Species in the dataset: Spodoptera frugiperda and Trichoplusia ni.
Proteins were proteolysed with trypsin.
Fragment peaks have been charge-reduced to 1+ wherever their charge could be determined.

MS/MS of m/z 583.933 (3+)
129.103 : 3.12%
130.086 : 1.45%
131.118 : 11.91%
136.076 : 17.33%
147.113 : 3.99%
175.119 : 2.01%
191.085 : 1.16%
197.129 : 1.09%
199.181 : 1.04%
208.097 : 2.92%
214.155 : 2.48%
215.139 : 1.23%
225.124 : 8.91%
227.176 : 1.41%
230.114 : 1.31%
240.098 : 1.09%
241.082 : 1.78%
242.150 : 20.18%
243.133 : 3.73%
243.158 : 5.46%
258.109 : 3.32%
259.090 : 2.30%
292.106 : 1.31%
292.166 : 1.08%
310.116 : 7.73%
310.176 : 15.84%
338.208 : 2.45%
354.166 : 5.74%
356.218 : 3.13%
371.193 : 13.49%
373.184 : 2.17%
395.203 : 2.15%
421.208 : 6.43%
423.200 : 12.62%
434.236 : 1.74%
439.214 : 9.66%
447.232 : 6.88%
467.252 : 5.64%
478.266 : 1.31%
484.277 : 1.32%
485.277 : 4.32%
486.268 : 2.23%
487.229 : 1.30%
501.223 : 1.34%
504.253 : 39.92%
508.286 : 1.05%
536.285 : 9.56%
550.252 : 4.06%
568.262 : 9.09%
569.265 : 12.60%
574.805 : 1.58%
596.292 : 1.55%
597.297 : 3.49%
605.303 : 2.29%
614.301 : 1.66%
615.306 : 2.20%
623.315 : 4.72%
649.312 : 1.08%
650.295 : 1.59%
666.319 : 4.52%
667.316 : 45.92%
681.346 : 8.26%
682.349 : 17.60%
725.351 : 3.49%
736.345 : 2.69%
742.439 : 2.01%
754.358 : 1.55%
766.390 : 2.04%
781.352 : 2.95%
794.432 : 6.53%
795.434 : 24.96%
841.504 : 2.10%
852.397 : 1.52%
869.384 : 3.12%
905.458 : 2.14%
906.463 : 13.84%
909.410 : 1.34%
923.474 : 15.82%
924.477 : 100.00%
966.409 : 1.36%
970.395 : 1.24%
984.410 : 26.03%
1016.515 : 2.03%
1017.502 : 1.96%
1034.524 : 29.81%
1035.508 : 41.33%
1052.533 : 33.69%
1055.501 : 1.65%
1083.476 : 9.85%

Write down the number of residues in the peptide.
Residues: 16.

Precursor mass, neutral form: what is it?
The neutral mass is 1748.777 Da, from (m/z − 1.00728) × 3.

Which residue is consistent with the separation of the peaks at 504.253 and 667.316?
The difference is 163.063, which corresponds to tyrosine (Y), residue mass 163.063.

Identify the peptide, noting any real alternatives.
GDHIISMDDVYGGTNR
P(correct): 99%

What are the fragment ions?
y1 = 175.119, y4 = 447.232, y5 = 504.253, y6 = 667.316, y7 = 766.390, b3 = 310.116, b4 = 423.200, b5 = 536.285, b6 = 623.315, b7 = 754.358, b8 = 869.384, b9 = 984.410, b10 = 1083.476, y3-NH3 = 373.184, y5-NH3 = 487.229, y6-H2O = 649.312, y6-NH3 = 650.295, b3-H2O = 292.106, b6-H2O = 605.303, b7-H2O = 736.345, b9-H2O = 966.409, a4 = 395.203, a5 = 508.286, imm(Y) = 136.076

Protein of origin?
cystathionine gamma-lyase (LOC113502164, A0A7E5WG34, Trichoplusia ni), residues 99 to 114.

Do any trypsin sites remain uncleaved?
There are none.

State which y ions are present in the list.
y1, y4, y5, y6 and y7.

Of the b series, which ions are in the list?
b3, b4, b5, b6, b7, b8, b9 and b10.